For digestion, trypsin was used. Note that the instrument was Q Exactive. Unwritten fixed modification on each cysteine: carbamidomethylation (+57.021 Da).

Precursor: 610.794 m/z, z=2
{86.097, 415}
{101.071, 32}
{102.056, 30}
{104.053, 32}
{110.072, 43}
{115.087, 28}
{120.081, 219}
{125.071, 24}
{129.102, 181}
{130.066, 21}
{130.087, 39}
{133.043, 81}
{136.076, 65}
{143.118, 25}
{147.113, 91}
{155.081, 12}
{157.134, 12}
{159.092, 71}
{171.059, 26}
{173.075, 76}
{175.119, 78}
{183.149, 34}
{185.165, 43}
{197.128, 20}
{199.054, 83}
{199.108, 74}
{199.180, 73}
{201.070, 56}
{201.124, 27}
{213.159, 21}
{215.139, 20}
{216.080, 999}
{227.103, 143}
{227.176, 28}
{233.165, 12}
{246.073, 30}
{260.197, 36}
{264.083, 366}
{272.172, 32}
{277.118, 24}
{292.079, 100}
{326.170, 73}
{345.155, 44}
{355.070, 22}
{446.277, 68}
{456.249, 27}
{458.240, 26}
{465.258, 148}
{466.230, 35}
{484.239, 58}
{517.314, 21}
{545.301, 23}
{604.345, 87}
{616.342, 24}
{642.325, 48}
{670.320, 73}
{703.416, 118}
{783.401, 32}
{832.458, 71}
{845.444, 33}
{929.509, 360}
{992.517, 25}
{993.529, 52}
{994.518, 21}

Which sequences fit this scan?
CMPEVSAWLK - confident

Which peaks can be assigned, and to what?
86.097 imm(L/I), 102.056 imm(E), 104.053 imm(M), 129.102 y1-H2O, 130.087 y1-NH3, 133.043 a1, 147.113 y1, 159.092 imm(W), 199.108 int(PE-CO), 227.103 int(PE), 260.197 y2, 264.083 a2, 292.079 b2, 326.170 int(PEV), 345.155 int(SAW), 446.277 y3, 456.249 y8-H2O++, 458.240 int(SAWL), 465.258 y8++, 484.239 int(PEVSA), 517.314 y4, 604.345 y5, 670.320 int(PEVSAW), 703.416 y6, 832.458 y7, 929.509 y8

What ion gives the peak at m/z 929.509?
It is y8 at m/z 929.509: the last 8 residues (PEVSAWLK), charge 1+.

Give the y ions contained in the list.
y1, y2, y3, y4, y5, y6, y7 and y8.

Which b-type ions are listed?
b2.

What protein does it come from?
Aminopeptidase (MXAN_6822, Q1CXD4), residues 838 to 847.